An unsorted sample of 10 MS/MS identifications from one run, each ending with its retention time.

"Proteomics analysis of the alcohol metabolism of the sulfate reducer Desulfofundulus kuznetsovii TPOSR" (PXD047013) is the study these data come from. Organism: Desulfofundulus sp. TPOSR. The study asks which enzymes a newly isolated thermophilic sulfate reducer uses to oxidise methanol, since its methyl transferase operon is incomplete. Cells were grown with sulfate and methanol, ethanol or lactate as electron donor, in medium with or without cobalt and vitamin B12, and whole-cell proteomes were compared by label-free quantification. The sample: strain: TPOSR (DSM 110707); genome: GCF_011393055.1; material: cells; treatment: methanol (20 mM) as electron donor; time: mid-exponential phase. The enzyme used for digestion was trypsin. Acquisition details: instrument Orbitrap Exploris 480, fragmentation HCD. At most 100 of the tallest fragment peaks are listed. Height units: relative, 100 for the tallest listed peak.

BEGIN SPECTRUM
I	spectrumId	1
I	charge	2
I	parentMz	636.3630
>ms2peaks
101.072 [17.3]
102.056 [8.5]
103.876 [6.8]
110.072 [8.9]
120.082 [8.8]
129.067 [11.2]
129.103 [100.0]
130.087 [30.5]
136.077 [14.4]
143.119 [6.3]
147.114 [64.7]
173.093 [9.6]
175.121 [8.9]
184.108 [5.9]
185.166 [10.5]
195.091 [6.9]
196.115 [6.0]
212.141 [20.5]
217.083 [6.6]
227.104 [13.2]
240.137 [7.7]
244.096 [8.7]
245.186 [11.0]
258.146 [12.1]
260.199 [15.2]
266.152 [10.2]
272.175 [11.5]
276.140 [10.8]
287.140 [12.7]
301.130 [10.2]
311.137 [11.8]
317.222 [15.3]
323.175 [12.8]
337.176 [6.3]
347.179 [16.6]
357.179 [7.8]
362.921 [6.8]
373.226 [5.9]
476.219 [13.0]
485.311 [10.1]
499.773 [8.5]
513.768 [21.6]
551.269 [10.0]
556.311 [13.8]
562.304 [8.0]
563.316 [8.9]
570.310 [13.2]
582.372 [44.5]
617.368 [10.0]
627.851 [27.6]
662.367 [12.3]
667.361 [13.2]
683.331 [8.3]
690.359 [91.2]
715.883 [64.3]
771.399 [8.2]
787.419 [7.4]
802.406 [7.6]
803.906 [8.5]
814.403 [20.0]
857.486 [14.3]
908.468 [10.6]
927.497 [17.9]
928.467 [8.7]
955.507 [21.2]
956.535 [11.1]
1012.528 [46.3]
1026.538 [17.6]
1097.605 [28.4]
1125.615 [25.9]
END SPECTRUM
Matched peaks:
Q immonium	101.072
E immonium	102.056
y1-H2O+	129.103
y1-NH3+	130.087
Y immonium	136.077
y1+	147.114
y2+	260.199
PPA internal	266.152
y3+	317.222
QPP internal	323.175
b5-NH3++	337.176
y5+	485.311
b4+	562.304
b10++	563.316
y6+	582.372
precursor-NH3++	627.851
a5+	662.367
b5+	690.359
b6+	787.419
b8+	955.507
b9+	1012.528
y10-H2O+	1097.605
b10+	1125.615
Sequences that fit:
* RYEIQPPAGIK	very high
RT (min): 19.5

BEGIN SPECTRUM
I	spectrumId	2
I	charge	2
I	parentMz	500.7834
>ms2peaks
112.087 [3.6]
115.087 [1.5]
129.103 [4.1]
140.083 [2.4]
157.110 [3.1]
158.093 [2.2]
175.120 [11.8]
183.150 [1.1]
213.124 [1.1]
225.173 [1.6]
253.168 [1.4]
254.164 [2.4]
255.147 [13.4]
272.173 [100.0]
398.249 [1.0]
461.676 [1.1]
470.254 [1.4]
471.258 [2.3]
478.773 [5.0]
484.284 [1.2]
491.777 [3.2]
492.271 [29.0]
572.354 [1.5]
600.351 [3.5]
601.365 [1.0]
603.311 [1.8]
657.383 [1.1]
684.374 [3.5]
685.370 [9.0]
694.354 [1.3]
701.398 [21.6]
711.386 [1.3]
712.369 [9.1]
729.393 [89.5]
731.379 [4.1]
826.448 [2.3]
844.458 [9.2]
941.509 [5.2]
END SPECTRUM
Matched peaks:
R-NH3 immonium	112.087
y1-H2O+	157.110
y1-NH3+	158.093
y1+	175.120
b2-NH3+	253.168
y2-H2O+	254.164
y2-NH3+	255.147
y2+	272.173
b3+	398.249
precursor-H2O++	491.777
precursor-NH3++	492.271
a5+	572.354
b5+	600.351
y5+	603.311
a6+	701.398
b6-H2O+	711.386
b6-NH3+	712.369
b6+	729.393
y6+	731.379
b7+	826.448
y7+	844.458
Sequences that fit:
* RIQTTEPR	very high
RT (min): 7.0

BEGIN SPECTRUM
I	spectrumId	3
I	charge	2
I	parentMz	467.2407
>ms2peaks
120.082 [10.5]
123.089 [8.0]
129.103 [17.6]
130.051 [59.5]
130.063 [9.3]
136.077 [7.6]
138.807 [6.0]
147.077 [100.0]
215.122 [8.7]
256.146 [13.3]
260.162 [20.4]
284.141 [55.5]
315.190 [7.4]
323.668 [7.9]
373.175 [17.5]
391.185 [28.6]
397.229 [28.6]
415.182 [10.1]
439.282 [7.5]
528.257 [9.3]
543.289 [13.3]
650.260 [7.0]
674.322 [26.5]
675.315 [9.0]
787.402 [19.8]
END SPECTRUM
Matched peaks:
y1-NH3+	130.051
y1+	147.077
PW-CO internal	256.146
y2+	260.162
PW internal	284.141
b3-H2O+	373.175
b3+	391.185
MPW internal	415.182
b5+	674.322
b6+	787.402
Sequences that fit:
* KMMPWLQ	high
RT (min): 31.6

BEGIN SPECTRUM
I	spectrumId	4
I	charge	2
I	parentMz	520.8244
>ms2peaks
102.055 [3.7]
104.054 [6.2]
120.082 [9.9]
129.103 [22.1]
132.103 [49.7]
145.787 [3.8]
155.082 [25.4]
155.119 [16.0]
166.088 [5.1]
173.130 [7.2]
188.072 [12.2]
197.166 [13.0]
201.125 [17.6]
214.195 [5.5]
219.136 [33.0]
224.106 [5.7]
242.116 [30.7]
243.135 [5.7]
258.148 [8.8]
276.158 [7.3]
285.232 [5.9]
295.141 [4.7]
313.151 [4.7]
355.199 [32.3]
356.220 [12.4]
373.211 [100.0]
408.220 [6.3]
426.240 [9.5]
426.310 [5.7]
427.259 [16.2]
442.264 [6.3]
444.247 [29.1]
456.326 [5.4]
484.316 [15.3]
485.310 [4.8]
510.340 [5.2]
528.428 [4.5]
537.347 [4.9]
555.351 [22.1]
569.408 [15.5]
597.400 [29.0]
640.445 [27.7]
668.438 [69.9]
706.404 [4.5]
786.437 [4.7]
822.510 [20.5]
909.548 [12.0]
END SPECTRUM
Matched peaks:
E immonium	102.055
y1+	132.103
PG internal	155.082
y2-H2O+	201.125
a2+	214.195
y2+	219.136
PGS-H2O internal	224.106
PGS internal	242.116
IE internal	243.135
y3-H2O+	258.148
y3+	276.158
APGS internal	313.151
y4-H2O+	355.199
IEI internal	356.220
y4+	373.211
y5-H2O+	426.240
EIIA internal	427.259
y5+	444.247
b4+	484.316
a5+	569.408
b5+	597.400
a6+	640.445
b6+	668.438
b8+	822.510
b9+	909.548
Sequences that fit:
* KIEIIAPGSL	very high
RT (min): 30.2

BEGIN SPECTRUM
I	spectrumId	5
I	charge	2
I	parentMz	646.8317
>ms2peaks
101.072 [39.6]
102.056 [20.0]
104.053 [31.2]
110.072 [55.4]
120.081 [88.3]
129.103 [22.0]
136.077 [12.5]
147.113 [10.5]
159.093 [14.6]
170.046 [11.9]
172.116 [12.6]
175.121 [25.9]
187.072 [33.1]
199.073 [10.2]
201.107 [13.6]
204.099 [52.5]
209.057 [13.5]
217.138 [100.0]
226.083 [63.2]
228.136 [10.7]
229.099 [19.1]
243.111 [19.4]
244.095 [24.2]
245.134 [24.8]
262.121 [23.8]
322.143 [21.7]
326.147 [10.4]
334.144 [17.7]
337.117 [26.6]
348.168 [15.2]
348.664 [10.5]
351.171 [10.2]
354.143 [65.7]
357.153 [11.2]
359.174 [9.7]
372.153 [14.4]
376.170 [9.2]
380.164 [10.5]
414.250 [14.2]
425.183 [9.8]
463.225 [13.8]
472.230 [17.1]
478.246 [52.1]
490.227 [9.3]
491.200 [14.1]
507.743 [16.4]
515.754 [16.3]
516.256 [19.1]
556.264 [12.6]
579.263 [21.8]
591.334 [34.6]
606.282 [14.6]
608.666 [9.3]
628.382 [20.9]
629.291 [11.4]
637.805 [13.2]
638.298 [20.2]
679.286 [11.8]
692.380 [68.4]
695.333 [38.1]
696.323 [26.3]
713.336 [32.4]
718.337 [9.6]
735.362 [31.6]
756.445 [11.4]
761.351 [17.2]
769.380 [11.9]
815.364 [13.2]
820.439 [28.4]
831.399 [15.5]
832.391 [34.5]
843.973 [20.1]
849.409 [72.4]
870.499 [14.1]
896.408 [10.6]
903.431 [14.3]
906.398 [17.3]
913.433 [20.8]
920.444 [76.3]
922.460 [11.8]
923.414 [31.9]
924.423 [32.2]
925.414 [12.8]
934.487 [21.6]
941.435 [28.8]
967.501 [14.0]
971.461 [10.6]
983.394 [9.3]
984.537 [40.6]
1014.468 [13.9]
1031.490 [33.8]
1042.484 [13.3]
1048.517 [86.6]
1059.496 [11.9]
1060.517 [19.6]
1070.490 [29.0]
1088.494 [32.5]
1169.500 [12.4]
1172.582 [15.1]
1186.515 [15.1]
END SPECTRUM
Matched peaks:
Q immonium	101.072
M immonium	104.053
y1+	175.121
a2+	217.138
b2+	245.134
NNQ internal	357.153
b3+	359.174
y4-CH4SO+	414.250
y4+	478.246
y9-H2O++	515.754
y9-NH3++	516.256
y5+	591.334
y6-CH4SO+	628.382
y6+	692.380
y7-CH4SO+	756.445
y7+	820.439
y8+	934.487
y9-NH3+	1031.490
y9+	1048.517
Sequences that fit:
* MINNQTLGM(ox)VR	very high
RT (min): 18.4

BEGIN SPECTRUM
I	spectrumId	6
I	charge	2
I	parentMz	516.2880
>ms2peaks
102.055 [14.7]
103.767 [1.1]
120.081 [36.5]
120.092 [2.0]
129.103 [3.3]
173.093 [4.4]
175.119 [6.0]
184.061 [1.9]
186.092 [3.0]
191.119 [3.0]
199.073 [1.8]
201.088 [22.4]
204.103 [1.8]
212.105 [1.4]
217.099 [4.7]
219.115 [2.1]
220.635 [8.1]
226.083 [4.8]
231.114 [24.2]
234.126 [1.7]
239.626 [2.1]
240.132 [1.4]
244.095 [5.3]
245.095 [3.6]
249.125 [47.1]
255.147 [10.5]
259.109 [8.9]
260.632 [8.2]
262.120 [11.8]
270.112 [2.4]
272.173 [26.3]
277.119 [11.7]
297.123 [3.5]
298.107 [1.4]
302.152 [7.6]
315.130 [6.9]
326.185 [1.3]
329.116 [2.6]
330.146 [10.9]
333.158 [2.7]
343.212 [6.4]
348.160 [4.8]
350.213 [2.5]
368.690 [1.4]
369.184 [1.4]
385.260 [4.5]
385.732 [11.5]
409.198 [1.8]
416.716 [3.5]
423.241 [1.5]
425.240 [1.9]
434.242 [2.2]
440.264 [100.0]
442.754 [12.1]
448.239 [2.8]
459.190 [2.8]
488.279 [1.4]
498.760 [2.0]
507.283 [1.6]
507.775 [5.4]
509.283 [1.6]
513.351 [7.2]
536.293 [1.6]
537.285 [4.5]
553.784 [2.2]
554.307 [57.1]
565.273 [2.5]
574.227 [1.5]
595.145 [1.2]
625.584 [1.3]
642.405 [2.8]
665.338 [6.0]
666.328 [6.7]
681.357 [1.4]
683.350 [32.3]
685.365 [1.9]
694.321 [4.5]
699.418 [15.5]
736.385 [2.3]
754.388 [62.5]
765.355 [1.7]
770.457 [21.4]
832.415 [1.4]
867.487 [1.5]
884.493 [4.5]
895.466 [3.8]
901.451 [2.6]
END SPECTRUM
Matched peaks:
E immonium	102.055
F immonium	120.081
y1+	175.119
a2+	234.126
b2-NH3+	245.095
y2-NH3+	255.147
b2+	262.120
y2+	272.173
b3+	333.158
y6++	350.213
y3+	385.260
y7++	385.732
y8-NH3++	434.242
y8++	442.754
precursor-H2O++	507.283
precursor-NH3++	507.775
y4+	513.351
y6+	699.418
y7+	770.457
y8+	884.493
Sequences that fit:
* FNAGEKIPR	very high
RT (min): 13.1

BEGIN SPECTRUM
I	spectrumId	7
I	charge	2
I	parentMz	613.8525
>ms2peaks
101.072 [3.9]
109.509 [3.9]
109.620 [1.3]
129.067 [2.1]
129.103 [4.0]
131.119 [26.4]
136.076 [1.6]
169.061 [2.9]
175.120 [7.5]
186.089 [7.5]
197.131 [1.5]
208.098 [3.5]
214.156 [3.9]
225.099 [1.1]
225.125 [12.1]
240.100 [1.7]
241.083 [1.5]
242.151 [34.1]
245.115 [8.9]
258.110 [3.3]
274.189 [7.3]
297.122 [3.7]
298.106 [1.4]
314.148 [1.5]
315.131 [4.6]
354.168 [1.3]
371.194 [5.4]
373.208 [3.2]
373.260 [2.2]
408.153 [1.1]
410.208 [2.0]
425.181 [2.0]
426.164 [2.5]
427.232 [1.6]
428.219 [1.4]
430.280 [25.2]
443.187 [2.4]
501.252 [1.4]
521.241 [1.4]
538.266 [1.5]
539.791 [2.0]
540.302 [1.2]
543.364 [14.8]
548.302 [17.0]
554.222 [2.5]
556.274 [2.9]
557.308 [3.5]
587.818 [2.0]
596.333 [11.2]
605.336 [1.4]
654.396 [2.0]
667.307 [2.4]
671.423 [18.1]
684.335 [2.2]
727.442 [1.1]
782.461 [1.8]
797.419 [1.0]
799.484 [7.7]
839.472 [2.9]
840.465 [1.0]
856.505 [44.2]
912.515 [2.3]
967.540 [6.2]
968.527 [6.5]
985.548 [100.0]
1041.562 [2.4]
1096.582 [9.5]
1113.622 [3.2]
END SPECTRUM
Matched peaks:
Q immonium	101.072
y1+	175.120
GQ internal	186.089
a2+	214.156
b2-NH3+	225.125
QE-H2O internal	240.100
b2+	242.151
QE internal	258.110
y2+	274.189
QEG-H2O internal	297.122
GQQ internal	314.148
QEG internal	315.131
b3-NH3+	354.168
b3+	371.194
y3+	373.260
b4-H2O+	410.208
GQQI internal	427.232
b4+	428.219
y4+	430.280
b5-H2O+	538.266
y5+	543.364
y10-H2O++	548.302
b5+	556.274
y10++	557.308
precursor-NH3++	605.336
y6-NH3+	654.396
b6-NH3+	667.307
y6+	671.423
b6+	684.335
y7-NH3+	782.461
b7+	797.419
y7+	799.484
y8-NH3+	839.472
y8+	856.505
y9-H2O+	967.540
y9-NH3+	968.527
y9+	985.548
y10-NH3+	1096.582
Sequences that fit:
* LQEGQQIGVVR	very high
RT (min): 16.9

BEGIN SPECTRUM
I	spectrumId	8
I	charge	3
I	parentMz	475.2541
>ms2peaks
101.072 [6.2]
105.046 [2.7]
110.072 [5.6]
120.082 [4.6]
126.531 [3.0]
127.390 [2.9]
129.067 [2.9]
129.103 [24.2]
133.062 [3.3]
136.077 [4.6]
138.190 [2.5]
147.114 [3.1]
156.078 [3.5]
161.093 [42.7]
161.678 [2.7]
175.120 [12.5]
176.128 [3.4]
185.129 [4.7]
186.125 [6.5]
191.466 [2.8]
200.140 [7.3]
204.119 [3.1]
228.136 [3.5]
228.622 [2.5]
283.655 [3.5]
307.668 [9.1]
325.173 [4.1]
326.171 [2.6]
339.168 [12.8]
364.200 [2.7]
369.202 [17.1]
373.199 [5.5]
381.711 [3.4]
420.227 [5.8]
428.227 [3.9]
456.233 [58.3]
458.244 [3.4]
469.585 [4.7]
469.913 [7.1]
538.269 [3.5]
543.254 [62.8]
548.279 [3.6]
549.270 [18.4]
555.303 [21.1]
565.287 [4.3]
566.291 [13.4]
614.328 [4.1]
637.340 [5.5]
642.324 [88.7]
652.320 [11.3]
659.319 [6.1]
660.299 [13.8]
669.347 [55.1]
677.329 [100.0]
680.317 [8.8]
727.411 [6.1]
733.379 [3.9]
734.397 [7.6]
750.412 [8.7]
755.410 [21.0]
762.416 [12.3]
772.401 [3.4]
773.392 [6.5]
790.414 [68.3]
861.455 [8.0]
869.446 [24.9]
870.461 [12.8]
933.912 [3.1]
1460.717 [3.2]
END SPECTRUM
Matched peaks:
H immonium	110.072
y1+	175.120
IN-CO internal	200.140
IN internal	228.136
y4++	228.622
y6-H2O++	326.171
y3+	369.202
b4+	428.227
y4+	456.233
b5+	543.254
b11-NH3++	548.279
y5+	555.303
a6+	614.328
b6+	642.324
y6-NH3+	652.320
y6+	669.347
a7+	727.411
b7+	755.410
b8+	869.446
Sequences that fit:
* GRVDDVINVSGHR	very high
RT (min): 14.6

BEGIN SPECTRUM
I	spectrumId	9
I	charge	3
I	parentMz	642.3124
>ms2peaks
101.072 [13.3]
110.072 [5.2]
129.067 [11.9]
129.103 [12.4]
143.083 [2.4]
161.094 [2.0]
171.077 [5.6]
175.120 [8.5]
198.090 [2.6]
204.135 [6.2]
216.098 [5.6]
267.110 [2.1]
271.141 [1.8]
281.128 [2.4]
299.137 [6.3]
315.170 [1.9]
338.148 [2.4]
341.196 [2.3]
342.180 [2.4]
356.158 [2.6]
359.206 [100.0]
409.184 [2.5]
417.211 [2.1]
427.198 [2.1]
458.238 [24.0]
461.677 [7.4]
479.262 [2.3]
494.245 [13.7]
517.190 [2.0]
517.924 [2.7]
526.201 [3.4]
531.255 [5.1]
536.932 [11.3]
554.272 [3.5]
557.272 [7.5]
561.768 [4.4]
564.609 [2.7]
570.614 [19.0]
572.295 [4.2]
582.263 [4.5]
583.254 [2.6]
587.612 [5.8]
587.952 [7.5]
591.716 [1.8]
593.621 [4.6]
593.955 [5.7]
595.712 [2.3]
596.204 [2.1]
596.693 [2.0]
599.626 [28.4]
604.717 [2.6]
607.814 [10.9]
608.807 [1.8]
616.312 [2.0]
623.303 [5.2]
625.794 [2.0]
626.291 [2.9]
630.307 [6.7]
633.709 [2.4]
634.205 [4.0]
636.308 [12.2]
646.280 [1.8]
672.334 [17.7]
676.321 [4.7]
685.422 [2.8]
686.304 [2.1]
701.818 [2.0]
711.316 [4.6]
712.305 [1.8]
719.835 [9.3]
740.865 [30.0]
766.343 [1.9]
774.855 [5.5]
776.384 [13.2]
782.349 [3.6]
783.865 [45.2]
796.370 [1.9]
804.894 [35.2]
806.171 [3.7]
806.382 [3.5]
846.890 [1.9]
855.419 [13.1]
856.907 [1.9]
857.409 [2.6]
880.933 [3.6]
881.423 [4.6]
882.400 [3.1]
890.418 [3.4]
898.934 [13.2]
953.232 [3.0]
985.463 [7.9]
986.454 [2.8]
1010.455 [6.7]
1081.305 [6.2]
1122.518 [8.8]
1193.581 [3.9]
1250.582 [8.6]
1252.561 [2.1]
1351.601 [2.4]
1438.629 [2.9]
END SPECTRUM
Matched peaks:
a2+	101.072
H immonium	110.072
b2+	129.067
y1+	175.120
b3-H2O+	198.090
b3+	216.098
HE internal	267.110
b4-H2O+	299.137
AHE internal	338.148
y3-H2O+	341.196
y3-NH3+	342.180
b8++	356.158
y3+	359.206
AHEA internal	409.184
b6-H2O+	427.198
y8++	458.238
y5+	531.255
a7+	554.272
y16+++	570.614
y10++	572.295
b7+	582.263
y17+++	599.626
y11++	607.814
y18+++	623.303
precursor-H2O+++	636.308
y6+	646.280
y12++	672.334
b8+	711.316
y13++	740.865
b16-H2O++	774.855
y14++	776.384
b9+	782.349
b16++	783.865
y15++	804.894
y16++	855.419
b10+	881.423
y17-NH3++	890.418
y17++	898.934
b11+	1010.455
Sequences that fit:
* GASTGAHEAVELRDGDPSR	very high
RT (min): 12.0

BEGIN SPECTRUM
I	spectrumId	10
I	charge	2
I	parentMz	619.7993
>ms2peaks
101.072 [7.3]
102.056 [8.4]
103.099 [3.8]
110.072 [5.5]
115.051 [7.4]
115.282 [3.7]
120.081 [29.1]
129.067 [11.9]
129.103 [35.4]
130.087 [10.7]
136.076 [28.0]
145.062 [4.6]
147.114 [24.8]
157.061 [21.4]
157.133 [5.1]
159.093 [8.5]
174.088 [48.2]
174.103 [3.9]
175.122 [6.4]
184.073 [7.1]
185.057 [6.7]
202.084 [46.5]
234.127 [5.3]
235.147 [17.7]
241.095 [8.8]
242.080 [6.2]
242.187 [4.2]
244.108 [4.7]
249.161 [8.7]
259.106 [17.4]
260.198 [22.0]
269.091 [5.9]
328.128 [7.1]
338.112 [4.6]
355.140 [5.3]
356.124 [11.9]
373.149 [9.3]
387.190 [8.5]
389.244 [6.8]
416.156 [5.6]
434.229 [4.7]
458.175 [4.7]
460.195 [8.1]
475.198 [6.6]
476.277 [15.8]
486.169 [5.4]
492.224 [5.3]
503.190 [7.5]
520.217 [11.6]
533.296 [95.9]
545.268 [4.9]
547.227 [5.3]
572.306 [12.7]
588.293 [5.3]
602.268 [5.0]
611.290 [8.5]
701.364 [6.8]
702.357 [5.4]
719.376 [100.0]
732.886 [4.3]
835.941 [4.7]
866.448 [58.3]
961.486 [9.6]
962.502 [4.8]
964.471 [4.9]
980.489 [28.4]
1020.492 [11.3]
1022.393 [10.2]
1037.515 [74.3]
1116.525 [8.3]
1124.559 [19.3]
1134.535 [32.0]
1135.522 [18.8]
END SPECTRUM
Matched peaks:
E immonium	102.056
F immonium	120.081
y1-H2O+	129.103
y1-NH3+	130.087
SG internal	145.062
y1+	147.114
W immonium	159.093
a2+	174.088
b2-H2O+	184.073
b2-NH3+	185.057
b2+	202.084
b3-H2O+	241.095
b3-NH3+	242.080
y2-H2O+	242.187
WG internal	244.108
b3+	259.106
y2+	260.198
b4-H2O+	355.140
b4-NH3+	356.124
b4+	373.149
GSEL internal	387.190
y3+	389.244
y4+	476.277
a5+	492.224
b5-NH3+	503.190
b5+	520.217
y5+	533.296
precursor-NH3++	611.290
y6-H2O+	701.364
y6-NH3+	702.357
y6+	719.376
y7+	866.448
y8+	980.489
y9-NH3+	1020.492
y9+	1037.515
y10+	1124.559
Sequences that fit:
* NSGNFWGSELK	very high
RT (min): 28.1